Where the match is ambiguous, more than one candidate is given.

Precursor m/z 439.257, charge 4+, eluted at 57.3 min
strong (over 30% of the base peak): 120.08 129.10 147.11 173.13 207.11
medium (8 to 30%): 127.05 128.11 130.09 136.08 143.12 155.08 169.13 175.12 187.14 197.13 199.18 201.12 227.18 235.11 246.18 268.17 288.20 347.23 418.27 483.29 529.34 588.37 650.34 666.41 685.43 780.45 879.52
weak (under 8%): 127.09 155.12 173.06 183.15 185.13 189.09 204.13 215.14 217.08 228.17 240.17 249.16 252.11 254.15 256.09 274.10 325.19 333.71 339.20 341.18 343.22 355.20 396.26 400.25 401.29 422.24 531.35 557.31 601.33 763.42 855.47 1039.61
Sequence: GDTITVKPVASPGIATVK
Posterior probability: 99%
Matched intensity: 33%; Bonds covered: 10 of 17; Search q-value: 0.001; Precursor neutral mass: 1752.999 Da; Residues whose order the peaks leave open: G1-D2, I4-K7, P8-S11
Explained peaks:
129.10	y1-H2O
130.09	y1-NH3
147.11	y1
173.06	b2
201.12	y4-NH3^2+
228.17	y2-H2O
246.18	y2
256.09	b3-H2O
268.17	internal PVA
274.10	b3
339.20	internal PGIA
343.22	y7^2+
347.23	y3
355.20	internal PVAS
396.26	internal KPVA
400.25	y4-H2O
418.27	y4
531.35	y5
588.37	y6
685.43	y7
1039.61	y11
Likely interfering peptide: SISFVNHQILR/3 at m/z 438.58, with y1 175.12, y2 288.20, y4 529.34, y5 666.41, y6 780.45, y7 879.52

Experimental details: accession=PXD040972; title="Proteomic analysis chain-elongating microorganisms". Proteins were cut into peptides with trypsin. Instrument: Q Exactive, HCD.